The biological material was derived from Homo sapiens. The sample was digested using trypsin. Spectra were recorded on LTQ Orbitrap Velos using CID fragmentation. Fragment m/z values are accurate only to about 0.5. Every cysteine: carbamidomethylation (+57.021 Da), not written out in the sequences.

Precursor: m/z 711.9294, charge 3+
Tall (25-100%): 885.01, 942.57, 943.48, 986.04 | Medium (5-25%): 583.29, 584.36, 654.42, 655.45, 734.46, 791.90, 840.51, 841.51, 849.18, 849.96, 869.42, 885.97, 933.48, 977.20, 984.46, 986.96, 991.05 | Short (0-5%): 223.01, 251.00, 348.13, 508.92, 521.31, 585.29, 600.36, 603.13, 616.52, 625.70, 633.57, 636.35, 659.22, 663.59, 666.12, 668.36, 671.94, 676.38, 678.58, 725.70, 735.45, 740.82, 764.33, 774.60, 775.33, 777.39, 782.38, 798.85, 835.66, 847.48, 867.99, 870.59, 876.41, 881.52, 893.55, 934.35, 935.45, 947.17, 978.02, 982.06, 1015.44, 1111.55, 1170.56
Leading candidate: YSDAS(+27.99)DCHGEDSQAFCEK 0.90
Mods: formylation on S5
Chemical formula: C85H120N24O37S2
Calculated mass: 2132.7688 Da
Error: -1.1 ppm
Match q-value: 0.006
Protein match: Alpha-2-macroglobulin (A2M, P01023)
Location: 272-289
Taxon: Homo sapiens
Peak annotations:
- 251.00: b2+
- 348.13: b3-H2O+
- 583.29: y4+
- 636.35: y5-H2O+
- 654.42: y5+ or y11++
- 734.46: y12++
- 740.82: b13++
- 764.33: y6-H2O+
- 782.38: y6+
- 791.90: y13++
- 840.51: y14-H2O++
- 849.18: y14++
- 869.42: y7+
- 870.59: y7+ M+1
- 885.01: y15++
- 942.57: y16++
- 984.46: y8+
- 986.04: y17++
- 1170.56: y10+